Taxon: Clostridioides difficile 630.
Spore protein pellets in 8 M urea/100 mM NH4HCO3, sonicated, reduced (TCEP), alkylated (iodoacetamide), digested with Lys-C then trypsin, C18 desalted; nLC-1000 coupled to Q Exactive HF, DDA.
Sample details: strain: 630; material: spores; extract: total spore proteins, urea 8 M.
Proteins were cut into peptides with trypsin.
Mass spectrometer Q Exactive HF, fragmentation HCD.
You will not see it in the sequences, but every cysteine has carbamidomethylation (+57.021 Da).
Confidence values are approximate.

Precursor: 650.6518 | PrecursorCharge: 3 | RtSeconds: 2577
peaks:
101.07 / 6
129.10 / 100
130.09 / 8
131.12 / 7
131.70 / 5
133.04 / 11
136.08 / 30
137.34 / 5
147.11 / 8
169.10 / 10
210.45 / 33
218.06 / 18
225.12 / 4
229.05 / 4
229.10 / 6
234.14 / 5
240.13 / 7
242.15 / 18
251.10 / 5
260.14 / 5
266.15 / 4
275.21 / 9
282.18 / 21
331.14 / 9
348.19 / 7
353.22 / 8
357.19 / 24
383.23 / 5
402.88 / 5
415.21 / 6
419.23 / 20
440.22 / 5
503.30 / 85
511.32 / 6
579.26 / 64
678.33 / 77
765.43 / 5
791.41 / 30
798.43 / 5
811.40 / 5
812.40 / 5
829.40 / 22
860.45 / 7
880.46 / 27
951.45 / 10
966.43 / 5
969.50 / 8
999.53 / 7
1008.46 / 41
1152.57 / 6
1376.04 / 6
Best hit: LQDKNETIGCIVCANSK 0.99
Formula: C79H136N24O29S2
Calculated mass: 1948.9346 Da
Error: -0.6 ppm
Bonds covered: 11 of 16
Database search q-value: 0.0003
Measured neutral mass: 1948.934 Da
Order not shown by the fragments: L1-Q2, D3-T7
Annotated peaks:
129.10	y(1)-H2O
678.33	y(6)
579.26	y(5)
1008.46	y(9)
791.41	y(7)
829.40	b(7)
419.23	y(4)
242.15	b(2)
133.04	C(cam) immonium
951.45	y(8)
331.14	int IGC
147.11	y(1)
130.09	y(1)-NH3
348.19	y(3)
999.53	b(9)
415.21	b(7)++
101.07	Q immonium
811.40	b(7)-H2O
812.40	b(7)-H2O 13C
234.14	y(2)
225.12	b(2)-NH3
Looks chimeric with: KTPALAQSDGVDYVPMKK [z=3] - y(2) 275.21, y(4) 503.30, y(6) 765.43, y(7) 880.46, b(10) 969.50